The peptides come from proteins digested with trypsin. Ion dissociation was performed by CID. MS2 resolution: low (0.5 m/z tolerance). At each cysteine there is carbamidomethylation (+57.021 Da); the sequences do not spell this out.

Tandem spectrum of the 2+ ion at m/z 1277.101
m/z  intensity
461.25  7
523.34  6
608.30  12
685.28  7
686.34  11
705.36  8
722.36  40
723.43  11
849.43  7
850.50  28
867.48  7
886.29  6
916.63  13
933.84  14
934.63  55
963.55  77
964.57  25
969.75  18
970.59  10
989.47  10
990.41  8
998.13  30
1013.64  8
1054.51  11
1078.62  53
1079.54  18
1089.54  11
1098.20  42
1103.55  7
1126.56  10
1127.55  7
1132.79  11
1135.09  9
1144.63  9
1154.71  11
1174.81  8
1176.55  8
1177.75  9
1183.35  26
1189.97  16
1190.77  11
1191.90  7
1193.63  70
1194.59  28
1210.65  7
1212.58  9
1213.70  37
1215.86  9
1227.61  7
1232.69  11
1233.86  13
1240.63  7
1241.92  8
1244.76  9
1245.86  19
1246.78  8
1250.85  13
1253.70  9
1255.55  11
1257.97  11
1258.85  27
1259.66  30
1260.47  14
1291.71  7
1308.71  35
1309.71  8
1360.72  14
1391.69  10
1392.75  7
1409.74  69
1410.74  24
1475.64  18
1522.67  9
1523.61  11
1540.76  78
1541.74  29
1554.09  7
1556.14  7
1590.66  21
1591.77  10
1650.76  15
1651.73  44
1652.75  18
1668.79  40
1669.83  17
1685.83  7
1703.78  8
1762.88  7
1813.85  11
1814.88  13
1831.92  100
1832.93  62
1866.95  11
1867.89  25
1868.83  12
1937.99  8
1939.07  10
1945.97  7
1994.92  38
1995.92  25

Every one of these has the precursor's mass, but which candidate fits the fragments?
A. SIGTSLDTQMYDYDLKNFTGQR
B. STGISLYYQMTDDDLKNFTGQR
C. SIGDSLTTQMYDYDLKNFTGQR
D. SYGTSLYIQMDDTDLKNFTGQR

Choose B, STGISLYYQMTDDDLKNFTGQR. Match counts for b and y ions: 21 for A, 30 for B, 17 for C and 21 for D.

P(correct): 99%
Identified fragments: {"y15": 1831.92, "y13": 1540.76, "y8": 963.55, "y10": 1193.63, "y12": 1409.74, "y15 iso1": 1832.93, "y9": 1078.62, "y14-NH3": 1651.73, "y18++": 1098.20, "y6": 722.36, "y14": 1668.79, "y16": 1994.92, "y11": 1308.71, "y16++": 998.13, "y13 iso1": 1541.74, "y7": 850.50, "y10 iso1": 1194.59, "y20++": 1183.35, "y8 iso1": 964.57, "y16 iso1": 1995.92, "y12 iso1": 1410.74, "b14": 1590.66, "y9 iso1": 1079.54, "y14-NH3 iso1": 1652.75, "b13": 1475.64, "y14 iso1": 1669.83, "y14-H2O": 1650.76, "b12": 1360.72, "y15++ or b16++": 916.63, "y21++": 1233.86, "y5": 608.30, "y17++": 1054.51, "b16-H2O or y15-H2O": 1813.85, "y6 iso1": 723.43, "y19++": 1154.71, "y12-H2O": 1391.69, "b10-H2O": 1126.56, "b14 iso1": 1591.77, "b10": 1144.63, "b9": 1013.64, "y10-NH3": 1176.55, "y11 iso1": 1309.71, "b15": 1703.78, "b8-H2O": 867.48, "b15-H2O": 1685.83, "b11-H2O": 1227.61, "y11-NH3": 1291.71, "y4": 461.25, "b17": 1945.97}